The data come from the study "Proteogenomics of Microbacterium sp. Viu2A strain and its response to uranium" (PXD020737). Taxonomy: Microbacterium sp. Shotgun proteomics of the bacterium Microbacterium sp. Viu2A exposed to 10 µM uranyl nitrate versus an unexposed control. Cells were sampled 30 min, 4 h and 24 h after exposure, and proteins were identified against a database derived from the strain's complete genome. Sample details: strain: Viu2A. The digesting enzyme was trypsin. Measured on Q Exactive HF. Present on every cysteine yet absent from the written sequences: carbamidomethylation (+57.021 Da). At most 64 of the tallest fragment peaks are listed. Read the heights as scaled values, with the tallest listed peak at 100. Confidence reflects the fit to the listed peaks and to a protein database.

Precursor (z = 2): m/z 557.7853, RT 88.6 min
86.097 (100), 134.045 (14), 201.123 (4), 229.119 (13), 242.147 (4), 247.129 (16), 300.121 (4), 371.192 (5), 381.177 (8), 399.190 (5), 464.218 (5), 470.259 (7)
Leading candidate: IDIQPDSVLD - highly likely
Formula: C48H79N11O19 | Mass error: +0.6 ppm | Bonds covered: 4 of 9 | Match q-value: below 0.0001 | From protein: Transcription termination factor NusA (nusA, A0ACD4B228) | Protein positions: 318-327 | Measured neutral mass: 1113.556 Da
Interpreted peaks:
86.097 100 immonium L/I
134.045 14 y(1)
201.123 4 a(2)
229.119 13 b(2)
242.147 4 none
247.129 16 y(2)
300.121 4 internal-PDS
371.192 5 none
381.177 8 none
399.190 5 internal-PDSV
464.218 5 none
470.259 7 b(4)